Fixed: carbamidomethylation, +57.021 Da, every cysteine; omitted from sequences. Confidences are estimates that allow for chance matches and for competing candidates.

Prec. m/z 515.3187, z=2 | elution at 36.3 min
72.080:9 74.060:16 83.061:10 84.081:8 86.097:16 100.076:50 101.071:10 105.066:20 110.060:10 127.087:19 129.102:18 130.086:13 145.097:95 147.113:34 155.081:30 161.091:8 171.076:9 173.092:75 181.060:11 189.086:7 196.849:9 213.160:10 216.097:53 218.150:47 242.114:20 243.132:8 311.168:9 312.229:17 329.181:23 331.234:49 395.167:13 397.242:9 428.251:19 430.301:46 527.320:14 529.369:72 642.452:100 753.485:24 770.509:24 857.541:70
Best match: ATSQLVVLAK (confidence 0.99)
Mods: none; Formula: C46H84N12O14; Calculated mass: 1028.6230 Da; Error: -0.1 ppm; Matched intensity: 84%; Backbone bonds with an ion: 8 of 9; Taxon: Sordaria macrospora; Measured neutral mass: 1028.623 Da
Peak assignments:
mz,ion
147.113,y1 +K
218.150,y2 +A
331.234,y3 +L
430.301,y4 +V
529.369,y5 +V
642.452,y6 +L
770.509,y7 +Q
857.541,y8 +S
173.092,b2 +AT
129.102,y1-H2O
130.086,y1-NH3
753.485,y7-NH3
155.081,b2-H2O
242.114,b3-H2O
145.097,a2
161.091,internal TS-CO
171.076,internal TS-H2O
189.086,internal TS
213.160,internal LV
216.097,internal SQ
311.168,internal SQL-H2O
312.229,internal LVV
329.181,internal SQL
428.251,internal SQLV
72.080,V immonium
74.060,T immonium
84.081,K-NH3 immonium
86.097,L/I immonium
101.071,Q immonium

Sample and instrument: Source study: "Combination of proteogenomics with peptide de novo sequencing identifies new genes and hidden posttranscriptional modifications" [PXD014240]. The sample comes from Sordaria macrospora. Recorded for this sample: strain: R19027 (wild type); genotype: wild type; genome: PRJNA391581; material: mycelium; time: 7 days; medium: BMM liquid medium; method: trypsin digestion, pH 8. Cleaved with trypsin.